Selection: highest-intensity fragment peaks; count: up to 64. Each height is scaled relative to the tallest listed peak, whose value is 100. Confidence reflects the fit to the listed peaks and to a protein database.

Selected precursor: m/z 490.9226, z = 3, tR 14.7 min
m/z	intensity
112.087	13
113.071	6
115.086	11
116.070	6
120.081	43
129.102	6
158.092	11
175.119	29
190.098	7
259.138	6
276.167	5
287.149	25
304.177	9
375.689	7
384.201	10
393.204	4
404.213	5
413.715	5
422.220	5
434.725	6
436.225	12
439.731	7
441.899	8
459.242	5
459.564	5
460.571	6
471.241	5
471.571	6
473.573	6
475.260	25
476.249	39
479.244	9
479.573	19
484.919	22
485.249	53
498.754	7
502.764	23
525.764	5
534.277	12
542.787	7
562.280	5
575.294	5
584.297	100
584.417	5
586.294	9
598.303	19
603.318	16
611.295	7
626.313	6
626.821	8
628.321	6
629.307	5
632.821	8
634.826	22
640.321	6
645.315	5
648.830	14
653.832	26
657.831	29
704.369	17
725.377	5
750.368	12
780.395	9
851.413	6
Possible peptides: {"FRYSGRTQAQTR": 0.99}
PTMs: none
Chemical formula: C62H99N23O19
Theoretical neutral mass: 1469.7488 Da
Precursor mass error: -1.9 ppm
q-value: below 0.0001
Measured neutral mass: 1469.746 Da
Stretches of unproven order: S4-G5
Explained peaks:
175.119 y(1)
276.167 y(2)
475.260 y(4)
603.318 y(5)
704.369 y(6)
502.764 y(9) 2+
584.297 y(10) 2+
441.899 y(11) 3+
304.177 b(2)
611.295 b(5)
384.201 b(6) 2+
434.725 b(7) 2+
498.754 b(8) 2+
534.277 b(9) 2+
598.303 b(10) 2+
648.830 b(11) 2+
158.092 y(1)-NH3
259.138 y(2)-NH3
586.294 y(5)-NH3
422.220 y(7)-NH3 2+
575.294 y(10)-H2O 2+
653.832 y(11)-NH3 2+
287.149 b(2)-NH3
750.368 b(6)-NH3
375.689 b(6)-NH3 2+
851.413 b(7)-NH3
525.764 b(9)-NH3 2+
484.919 parent-H2O 3+
485.249 parent-NH3 3+
112.087 imm(R-NH3)
120.081 imm(F)

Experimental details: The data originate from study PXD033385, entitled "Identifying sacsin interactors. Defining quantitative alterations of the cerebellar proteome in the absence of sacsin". Species listed for the study: Homo sapiens and Mus musculus. The sample: strain: C57BL/6; material: cerebellum; genotype: wild type; extract: whole tissue lysate (8 M urea); method: Orbitrap Exploris 480. Peptides were produced with trypsin as the protease. Which fragmentation method? HCD.